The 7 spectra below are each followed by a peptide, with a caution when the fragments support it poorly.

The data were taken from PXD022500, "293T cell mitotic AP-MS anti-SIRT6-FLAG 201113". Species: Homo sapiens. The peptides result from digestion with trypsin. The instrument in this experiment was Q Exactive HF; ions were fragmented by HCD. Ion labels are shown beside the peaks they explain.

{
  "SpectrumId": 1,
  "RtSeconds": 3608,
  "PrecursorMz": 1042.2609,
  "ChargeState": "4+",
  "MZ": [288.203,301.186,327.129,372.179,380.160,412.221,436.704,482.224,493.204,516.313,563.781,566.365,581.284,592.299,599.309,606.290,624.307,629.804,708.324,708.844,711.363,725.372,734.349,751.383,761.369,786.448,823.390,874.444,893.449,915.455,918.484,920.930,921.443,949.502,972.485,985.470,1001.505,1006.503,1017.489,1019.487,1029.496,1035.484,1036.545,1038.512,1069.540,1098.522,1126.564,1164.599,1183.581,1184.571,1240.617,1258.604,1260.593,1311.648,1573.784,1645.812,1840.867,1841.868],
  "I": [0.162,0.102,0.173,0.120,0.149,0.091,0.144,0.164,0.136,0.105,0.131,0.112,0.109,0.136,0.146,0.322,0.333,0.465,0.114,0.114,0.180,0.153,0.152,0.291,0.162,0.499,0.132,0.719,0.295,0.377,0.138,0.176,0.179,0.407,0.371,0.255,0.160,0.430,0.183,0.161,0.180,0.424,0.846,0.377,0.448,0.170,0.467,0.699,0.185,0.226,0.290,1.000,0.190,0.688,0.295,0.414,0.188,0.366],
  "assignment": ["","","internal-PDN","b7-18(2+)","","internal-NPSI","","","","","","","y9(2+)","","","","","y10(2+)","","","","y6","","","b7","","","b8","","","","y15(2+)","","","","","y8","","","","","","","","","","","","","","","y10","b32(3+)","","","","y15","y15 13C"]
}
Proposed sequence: HIPDNPSIPFSFTN[Deamidated]ETVWIKPEDQLPC[Carbamidomethyl]YLTHTNPR selected as M+1
Probability correct: 0.30
Other contenders: HIPDNPSIPFSFTNETVWIKPEDQ[Deamidated]LPC[Carbamidomethyl]YLTHTNPR selected as M+1 (prob. 0.15); HIPDNPSIPFSFTNETVWIKPEDQLPC[Carbamidomethyl]YLTHTNPR selected as M+2 (prob. 0.15)

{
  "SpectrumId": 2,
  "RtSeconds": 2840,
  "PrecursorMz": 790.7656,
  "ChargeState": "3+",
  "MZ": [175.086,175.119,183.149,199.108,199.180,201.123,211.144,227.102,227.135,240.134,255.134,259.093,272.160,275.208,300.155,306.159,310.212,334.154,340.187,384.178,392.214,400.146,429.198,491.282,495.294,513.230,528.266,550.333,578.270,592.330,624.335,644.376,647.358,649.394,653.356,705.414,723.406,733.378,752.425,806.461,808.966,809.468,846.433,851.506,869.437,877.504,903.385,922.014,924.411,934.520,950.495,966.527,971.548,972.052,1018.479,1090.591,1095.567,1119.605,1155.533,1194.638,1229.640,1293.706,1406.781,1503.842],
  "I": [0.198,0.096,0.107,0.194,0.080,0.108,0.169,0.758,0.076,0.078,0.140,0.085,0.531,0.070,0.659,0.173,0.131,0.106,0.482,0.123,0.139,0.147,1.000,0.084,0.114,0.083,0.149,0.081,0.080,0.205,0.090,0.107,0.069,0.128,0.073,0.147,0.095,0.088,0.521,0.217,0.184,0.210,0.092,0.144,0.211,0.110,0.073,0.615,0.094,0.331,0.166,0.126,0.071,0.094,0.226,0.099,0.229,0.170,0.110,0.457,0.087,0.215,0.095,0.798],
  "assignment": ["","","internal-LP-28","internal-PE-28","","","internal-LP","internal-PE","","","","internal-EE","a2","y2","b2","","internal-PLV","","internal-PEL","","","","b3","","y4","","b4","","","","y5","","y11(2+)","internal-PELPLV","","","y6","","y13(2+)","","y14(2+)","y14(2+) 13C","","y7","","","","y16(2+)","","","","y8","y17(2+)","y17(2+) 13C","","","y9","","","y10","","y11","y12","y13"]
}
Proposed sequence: [Carbamidomethyl]-IEEVPELPLVVEDKVEGYKK
Probability correct: 0.65
Other contenders: IE[Carbamidomethyl]EVPELPLVVEDKVEGYKK (prob. 0.10)

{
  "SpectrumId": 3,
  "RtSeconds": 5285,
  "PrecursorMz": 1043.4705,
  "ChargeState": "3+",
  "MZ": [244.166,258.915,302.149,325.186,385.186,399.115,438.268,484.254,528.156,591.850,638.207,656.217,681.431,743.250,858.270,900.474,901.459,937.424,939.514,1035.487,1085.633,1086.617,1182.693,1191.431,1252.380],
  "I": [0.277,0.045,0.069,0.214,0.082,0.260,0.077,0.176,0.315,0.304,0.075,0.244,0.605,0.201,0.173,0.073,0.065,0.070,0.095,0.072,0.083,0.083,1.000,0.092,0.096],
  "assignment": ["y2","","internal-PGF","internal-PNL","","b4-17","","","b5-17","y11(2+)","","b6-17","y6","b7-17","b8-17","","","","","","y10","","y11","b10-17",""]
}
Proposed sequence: QGDDEQSDWFYEGEC[Carbamidomethyl]VPGFTVPNLLPK selected as M+1
Probability correct: 0.45
Other contenders: Q[Deamidated]GDDEQSDWFYEGEC[Carbamidomethyl]VPGFTVPNLLPK (prob. 0.15)

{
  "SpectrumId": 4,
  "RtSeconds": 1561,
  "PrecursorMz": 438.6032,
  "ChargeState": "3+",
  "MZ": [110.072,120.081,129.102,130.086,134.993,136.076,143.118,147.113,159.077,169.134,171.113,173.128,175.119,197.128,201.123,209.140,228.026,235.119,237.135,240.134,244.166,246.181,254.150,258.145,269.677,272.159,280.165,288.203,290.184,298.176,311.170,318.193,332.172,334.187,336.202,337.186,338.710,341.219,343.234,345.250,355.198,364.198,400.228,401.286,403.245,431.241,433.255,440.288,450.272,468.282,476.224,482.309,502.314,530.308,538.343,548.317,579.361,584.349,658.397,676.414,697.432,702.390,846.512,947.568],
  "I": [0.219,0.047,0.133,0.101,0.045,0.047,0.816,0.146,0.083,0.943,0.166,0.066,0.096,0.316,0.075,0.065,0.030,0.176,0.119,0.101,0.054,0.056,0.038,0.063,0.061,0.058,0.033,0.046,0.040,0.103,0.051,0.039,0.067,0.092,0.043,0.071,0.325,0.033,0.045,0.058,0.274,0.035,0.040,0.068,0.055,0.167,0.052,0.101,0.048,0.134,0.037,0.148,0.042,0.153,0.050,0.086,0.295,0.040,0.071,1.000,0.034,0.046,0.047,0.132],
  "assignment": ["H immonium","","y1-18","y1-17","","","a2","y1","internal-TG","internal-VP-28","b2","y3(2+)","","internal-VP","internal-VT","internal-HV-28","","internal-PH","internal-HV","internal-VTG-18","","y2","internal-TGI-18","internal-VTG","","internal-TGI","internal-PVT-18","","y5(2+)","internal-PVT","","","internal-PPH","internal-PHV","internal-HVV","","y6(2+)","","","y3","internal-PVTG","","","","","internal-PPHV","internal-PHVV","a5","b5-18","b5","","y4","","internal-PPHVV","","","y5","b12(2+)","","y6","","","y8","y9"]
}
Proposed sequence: AVPVTGIPPHVVK
Probability correct: 0.99
Error: +0.8 ppm; Intensity explained: 85%; Bond coverage: 9 of 12

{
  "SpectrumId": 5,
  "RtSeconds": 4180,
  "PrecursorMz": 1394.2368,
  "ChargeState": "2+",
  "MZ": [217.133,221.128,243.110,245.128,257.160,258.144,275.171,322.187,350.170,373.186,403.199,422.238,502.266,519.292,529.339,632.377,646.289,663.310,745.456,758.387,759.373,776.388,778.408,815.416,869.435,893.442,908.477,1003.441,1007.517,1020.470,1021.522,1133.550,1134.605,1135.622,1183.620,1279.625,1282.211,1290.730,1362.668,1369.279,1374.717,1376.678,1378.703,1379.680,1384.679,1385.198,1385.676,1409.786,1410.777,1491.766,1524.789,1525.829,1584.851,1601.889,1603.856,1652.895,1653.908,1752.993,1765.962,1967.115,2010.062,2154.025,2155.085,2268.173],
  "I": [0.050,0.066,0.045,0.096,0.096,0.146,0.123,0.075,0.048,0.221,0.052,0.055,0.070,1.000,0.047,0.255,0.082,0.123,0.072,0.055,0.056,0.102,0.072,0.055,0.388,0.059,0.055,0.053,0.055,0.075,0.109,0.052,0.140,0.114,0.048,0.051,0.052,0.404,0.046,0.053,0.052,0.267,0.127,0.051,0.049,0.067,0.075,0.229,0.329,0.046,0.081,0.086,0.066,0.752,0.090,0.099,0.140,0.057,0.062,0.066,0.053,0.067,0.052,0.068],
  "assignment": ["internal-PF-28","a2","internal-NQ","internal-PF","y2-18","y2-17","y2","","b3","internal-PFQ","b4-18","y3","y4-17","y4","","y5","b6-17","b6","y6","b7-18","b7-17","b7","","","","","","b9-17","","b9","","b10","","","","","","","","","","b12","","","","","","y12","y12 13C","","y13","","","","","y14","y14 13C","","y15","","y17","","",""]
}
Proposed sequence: TFTANQIDEIKDPSGLFYILPFQK selected as M+2
Probability correct: 0.99
Intensity explained: 54%; Bond coverage: 12 of 23

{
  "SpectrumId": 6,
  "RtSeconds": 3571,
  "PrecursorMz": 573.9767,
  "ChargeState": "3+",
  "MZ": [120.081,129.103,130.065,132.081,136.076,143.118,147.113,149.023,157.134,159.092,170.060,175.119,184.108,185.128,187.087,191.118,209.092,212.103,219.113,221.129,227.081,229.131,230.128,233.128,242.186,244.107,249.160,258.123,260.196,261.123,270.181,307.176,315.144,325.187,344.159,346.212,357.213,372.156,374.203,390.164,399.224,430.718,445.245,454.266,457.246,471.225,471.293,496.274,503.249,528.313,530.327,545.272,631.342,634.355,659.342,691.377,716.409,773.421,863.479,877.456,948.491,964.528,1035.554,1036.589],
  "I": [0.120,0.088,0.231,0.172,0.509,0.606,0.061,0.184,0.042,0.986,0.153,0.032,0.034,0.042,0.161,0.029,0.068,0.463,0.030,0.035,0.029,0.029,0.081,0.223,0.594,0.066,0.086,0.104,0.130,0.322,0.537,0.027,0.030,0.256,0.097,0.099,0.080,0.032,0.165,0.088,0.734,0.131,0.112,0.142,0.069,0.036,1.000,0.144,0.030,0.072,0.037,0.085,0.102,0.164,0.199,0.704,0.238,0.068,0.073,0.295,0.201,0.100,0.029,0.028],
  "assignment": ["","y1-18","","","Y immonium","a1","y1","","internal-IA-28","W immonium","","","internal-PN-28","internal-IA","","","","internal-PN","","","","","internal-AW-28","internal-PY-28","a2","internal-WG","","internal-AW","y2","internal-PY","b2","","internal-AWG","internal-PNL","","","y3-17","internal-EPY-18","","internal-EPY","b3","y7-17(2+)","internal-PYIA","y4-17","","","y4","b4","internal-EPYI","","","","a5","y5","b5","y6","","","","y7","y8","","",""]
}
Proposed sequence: [Carbamidomethyl]-IVEPYIAWGYPNLK
Probability correct: 0.75

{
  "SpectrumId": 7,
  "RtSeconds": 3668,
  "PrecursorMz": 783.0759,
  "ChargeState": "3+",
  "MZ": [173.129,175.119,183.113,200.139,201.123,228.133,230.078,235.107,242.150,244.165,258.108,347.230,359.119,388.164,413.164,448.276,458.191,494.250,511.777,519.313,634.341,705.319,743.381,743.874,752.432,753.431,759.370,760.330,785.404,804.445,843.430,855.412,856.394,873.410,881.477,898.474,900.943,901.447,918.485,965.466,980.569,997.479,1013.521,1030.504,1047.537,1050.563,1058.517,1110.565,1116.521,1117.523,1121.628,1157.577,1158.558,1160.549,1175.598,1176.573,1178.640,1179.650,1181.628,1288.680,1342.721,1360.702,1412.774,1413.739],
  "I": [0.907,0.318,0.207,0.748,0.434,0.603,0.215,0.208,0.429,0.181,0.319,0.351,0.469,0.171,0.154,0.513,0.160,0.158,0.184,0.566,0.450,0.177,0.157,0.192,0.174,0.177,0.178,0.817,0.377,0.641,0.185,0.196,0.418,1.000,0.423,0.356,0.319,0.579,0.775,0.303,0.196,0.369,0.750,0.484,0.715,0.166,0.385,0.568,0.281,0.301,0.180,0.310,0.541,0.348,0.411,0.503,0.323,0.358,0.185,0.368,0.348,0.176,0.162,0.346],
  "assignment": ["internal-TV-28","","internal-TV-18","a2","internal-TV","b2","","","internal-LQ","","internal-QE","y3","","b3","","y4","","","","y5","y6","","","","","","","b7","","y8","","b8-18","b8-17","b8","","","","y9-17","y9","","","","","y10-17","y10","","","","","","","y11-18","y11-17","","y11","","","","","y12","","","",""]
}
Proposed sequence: NLC[Carbamidomethyl]TEAALLALQENGLDATTVK selected as M+2
Probability correct: 0.99
Intensity explained: 54%; Bond coverage: 13 of 21